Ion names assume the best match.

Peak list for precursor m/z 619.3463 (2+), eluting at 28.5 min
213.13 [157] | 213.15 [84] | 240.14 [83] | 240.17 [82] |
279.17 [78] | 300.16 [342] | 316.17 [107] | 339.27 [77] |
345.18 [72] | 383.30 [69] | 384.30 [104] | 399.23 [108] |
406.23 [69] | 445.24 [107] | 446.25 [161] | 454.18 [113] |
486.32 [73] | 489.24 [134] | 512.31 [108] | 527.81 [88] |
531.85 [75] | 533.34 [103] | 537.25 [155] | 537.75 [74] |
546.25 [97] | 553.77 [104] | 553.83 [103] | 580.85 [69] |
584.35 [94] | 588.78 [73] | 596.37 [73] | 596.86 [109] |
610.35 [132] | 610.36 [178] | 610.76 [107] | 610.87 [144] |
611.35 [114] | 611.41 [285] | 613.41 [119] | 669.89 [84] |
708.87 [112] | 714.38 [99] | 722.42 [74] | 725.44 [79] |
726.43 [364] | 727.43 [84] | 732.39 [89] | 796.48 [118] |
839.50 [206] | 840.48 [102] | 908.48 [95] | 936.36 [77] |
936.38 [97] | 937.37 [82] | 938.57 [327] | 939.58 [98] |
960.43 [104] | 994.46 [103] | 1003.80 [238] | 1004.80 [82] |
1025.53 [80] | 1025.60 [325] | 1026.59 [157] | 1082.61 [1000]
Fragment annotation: 213.13 = y(2) | 300.16 = y(3) | 383.30 = b(3) | 399.23 = y(4) | 512.31 = y(5) | 610.36 = prec-H2O++ | 611.41 = b(5) | 726.43 = b(6) | 727.43 = b(6) isotope | 839.50 = b(7) | 840.48 = b(7) isotope | 938.57 = b(8) | 939.58 = b(8) isotope | 994.46 = y(9)-NH3 | 1025.60 = b(9) | 1026.59 = b(9) isotope | 1082.61 = b(10)
Best candidate: LLRIDDIVSGH
Confidence in the match: very strong, 99%
Lower-ranked matches: nothing close
Mods: none
Formula: C54H92N16O17
Error: -3.7 ppm
Cleavages seen: 7 of 10
Protein match: T-complex protein 1 subunit gamma (CCT3, P49368)
Location: 516-526
Species: Homo sapiens
Precursor neutral mass: 1236.678 Da

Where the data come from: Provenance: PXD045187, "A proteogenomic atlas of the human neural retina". The sample was taken from Homo sapiens. Digestion was done with chymotrypsin. What were the spectra measured on? timsTOF Pro 2. MS2 resolution: low (0.5 m/z tolerance).